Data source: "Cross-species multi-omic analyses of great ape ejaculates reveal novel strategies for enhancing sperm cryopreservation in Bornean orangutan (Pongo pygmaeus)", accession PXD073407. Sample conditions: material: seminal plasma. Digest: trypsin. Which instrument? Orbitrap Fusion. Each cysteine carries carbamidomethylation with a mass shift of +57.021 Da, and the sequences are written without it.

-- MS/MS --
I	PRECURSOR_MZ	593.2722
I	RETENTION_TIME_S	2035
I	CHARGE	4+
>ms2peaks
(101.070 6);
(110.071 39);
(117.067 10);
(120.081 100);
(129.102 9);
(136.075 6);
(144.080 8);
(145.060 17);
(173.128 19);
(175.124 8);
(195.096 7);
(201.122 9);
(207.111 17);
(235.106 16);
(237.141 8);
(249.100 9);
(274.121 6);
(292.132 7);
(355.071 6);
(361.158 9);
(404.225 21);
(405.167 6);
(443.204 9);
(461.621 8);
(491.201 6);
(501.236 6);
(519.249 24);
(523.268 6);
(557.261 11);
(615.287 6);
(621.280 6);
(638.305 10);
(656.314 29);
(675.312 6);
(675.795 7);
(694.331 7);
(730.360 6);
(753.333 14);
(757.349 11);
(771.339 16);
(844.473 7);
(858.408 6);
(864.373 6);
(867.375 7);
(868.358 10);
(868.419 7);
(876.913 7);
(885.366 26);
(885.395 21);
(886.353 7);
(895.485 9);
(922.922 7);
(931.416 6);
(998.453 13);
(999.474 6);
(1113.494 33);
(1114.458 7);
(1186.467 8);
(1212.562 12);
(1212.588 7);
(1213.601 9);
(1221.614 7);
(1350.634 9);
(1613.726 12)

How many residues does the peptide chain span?
20 amino acid residues.

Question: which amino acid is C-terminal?
R (arginine).

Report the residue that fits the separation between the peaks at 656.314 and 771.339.
Gap 115.025: aspartate (D), residue mass 115.027.

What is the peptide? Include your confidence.
GSFSIQHTYHVDINDHDQTR [99%]

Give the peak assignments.
404.225 (y3); 519.249 (y4); 656.314 (y5); 771.339 (y6); 885.395 (y7); 998.453 (y8); 1113.494 (y9); 1212.562 (y10); 675.312 (y11(2+)); 1613.726 (y13); 557.261 (y18(4+)); 145.060 (b2); 292.132 (b3); 757.349 (b7); 858.408 (b8); 501.236 (y4-18); 638.305 (y5-18); 753.333 (y6-18); 867.375 (y7-18); 868.358 (y7-17); 931.416 (y15-17(2+)); 274.121 (b3-18); 361.158 (b4-18); 117.067 (a2); 173.128 (internal SI-28); 201.122 (internal SI); 207.111 (internal SF-28); 235.106 (internal SF); 101.070 (immonium Q); 110.071 (immonium H); 120.081 (immonium F); 136.075 (immonium Y)